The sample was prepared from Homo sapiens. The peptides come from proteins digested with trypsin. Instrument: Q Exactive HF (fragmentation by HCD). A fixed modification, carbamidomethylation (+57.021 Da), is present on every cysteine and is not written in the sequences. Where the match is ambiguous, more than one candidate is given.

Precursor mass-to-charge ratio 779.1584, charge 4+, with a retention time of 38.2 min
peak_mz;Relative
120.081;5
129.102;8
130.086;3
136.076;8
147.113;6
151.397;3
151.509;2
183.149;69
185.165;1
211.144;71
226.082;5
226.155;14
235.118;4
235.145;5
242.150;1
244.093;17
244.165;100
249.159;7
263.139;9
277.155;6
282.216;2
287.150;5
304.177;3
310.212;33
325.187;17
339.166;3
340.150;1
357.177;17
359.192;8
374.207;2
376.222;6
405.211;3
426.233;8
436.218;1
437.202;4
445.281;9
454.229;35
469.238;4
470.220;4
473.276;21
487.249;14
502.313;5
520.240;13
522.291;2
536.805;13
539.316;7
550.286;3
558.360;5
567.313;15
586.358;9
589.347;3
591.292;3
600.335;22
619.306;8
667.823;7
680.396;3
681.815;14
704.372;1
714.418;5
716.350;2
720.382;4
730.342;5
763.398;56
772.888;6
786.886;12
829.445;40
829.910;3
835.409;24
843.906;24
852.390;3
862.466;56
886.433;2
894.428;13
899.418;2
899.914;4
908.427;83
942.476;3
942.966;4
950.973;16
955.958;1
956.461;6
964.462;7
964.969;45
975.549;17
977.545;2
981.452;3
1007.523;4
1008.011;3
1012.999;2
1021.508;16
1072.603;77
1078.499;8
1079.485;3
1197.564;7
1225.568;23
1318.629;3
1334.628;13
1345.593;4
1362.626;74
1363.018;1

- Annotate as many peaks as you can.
  * 120.081 = immonium F
* 129.102 = y1-H2O
* 130.086 = y1-NH3
* 136.076 = immonium Y
* 147.113 = y1
* 183.149 = PL-CO internal
* 211.144 = PL internal
* 226.082 = EN-H2O internal
* 226.155 = y2-H2O
* 235.118 = HP internal
* 235.145 = VY-CO internal
* 242.150 = IQ internal
* 244.093 = EN internal
* 244.165 = y2
* 249.159 = YI-CO internal
* 263.139 = VY internal
* 277.155 = YI internal
* 287.150 = b2-NH3
* 304.177 = b2
* 310.212 = PLV internal
* 325.187 = PLN internal
* 339.166 = LNE-H2O internal
* 357.177 = LNE internal
* 359.192 = y3
* 376.222 = LVY internal
* 405.211 = YIQ internal
* 454.229 = PLNE internal
* 469.238 = y4-H2O
* 470.220 = y4-NH3
* 473.276 = PLVY internal
* 487.249 = y4
* 502.313 = b4
* 520.240 = YIQD internal
* 536.805 = y9++
* 567.313 = PLNEL internal
* 586.358 = PLVYI internal
* 589.347 = b5
* 600.335 = y5
* 680.396 = PLNELI internal
* 681.815 = b11++
* 714.418 = PLVYIQ internal
* 720.382 = b6
* 730.342 = b12++
* 763.398 = y6
* 786.886 = b13++
* 835.409 = b7
* 843.906 = b14++
* 862.466 = y7
* 899.418 = b15-H2O++
* 899.914 = b15-NH3++
* 908.427 = b15++
* 955.958 = b16-H2O++
* 956.461 = b16-NH3++
* 964.462 = b8
* 964.969 = b16++
* 975.549 = y8
* 1012.999 = b17-NH3++
* 1021.508 = b17++
* 1072.603 = y9
* 1078.499 = b9
* 1197.564 = a10
* 1225.568 = b10
* 1334.628 = a11
* 1345.593 = b11-NH3
* 1362.626 = b11

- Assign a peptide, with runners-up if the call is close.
  FRVVSMDENFHPLNELIPLVYIQDPK
Assignment confidence: 0.99
Not ruled out: nothing close

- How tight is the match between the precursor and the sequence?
  With a calculated m/z of 779.1587, the error comes to -0.3 ppm.

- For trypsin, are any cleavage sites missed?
  1, after R2.

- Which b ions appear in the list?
  b2, b4, b5, b6, b7, b8, b9, b10, b11, b12, b13, b14, b15, b16 and b17.

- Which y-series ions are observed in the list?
  y1, y2, y3, y4, y5, y6, y7, y8 and y9.